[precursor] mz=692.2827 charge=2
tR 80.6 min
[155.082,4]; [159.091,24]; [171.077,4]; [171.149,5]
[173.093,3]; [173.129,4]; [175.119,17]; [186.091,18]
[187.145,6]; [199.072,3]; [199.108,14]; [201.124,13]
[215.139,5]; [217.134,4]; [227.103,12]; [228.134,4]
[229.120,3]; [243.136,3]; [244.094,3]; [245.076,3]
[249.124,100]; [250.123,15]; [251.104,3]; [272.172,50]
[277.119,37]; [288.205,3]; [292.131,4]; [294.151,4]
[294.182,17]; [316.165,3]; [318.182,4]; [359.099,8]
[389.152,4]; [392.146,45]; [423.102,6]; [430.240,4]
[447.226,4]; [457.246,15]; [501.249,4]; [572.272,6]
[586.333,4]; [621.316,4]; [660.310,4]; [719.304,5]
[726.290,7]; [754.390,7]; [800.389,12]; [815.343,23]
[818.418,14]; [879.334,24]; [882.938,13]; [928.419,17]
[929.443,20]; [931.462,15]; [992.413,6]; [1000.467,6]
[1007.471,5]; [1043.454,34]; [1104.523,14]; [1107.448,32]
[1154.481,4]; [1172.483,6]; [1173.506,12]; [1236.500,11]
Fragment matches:
249.124: a2
277.119: b2
294.182: y2
389.152: int(DLC(cam))
392.146: b3
423.102: int(C(cam)M(ox)D)
457.246: y3
572.272: y4
719.304: y5
815.343: y6-64
879.334: y6
928.419: y7-64
992.413: y7
1043.454: y8-64
1107.448: y8
1236.500: y9
Peptide call: FEDLC(cam)M(ox)DYFK
How sure: confident, 99%
Modified residues: carbamidomethylation on C5 and oxidation on M6
Elemental formula: C62H86N12O20S2
Monoisotopic mass: 1382.5523 Da
Error: -1.0 ppm
Cleavages seen: 8 of 9
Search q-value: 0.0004
Precursor neutral mass: 1382.551 Da

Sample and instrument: Recorded for this sample: organism: Thalassiosira pseudonana; strain: CCMP1335; material: whole cells; treatment: cobalt added (no zinc); time: log phase; medium: EDTA-buffered trace metal seawater medium. Protease for the digest: trypsin. Recorded on Q Exactive.